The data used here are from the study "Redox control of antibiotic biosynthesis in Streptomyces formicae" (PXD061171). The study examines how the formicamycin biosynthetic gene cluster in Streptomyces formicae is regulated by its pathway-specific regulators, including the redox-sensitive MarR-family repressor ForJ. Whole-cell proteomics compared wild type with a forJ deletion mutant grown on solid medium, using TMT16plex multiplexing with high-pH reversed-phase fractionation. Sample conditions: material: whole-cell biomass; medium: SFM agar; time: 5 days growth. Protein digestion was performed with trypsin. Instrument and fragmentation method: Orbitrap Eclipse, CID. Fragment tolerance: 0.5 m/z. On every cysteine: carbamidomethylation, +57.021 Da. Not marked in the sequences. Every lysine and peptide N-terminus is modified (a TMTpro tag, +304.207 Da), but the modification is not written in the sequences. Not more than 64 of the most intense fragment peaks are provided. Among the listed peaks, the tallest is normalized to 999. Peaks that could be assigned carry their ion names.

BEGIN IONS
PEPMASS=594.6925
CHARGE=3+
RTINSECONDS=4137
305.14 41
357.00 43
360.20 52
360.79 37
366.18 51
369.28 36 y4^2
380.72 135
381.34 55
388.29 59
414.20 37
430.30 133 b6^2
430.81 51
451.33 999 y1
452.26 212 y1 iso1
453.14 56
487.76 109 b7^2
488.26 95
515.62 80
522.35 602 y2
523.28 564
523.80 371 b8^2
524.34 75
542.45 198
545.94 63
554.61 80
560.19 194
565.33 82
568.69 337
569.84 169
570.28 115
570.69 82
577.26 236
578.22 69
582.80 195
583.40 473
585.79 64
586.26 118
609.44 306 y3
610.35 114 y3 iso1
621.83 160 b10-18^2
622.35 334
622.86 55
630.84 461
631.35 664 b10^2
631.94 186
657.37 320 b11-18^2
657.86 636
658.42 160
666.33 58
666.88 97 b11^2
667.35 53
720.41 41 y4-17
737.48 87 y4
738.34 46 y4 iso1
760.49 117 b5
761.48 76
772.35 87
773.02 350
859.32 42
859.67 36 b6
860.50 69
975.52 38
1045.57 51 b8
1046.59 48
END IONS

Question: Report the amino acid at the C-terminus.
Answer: K = lysine.

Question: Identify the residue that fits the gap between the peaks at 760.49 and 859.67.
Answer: gap=99.18; residue=valine (V); residue mass=99.07

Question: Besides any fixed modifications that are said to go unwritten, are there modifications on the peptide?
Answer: Negative.

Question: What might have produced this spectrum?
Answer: IATAVVDAQSAK
Confidence: almost certain
Close rivals: none in contention

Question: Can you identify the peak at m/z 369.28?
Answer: m/z 369.28: y4^2, the last 4 residues (QSAK), charge 2+.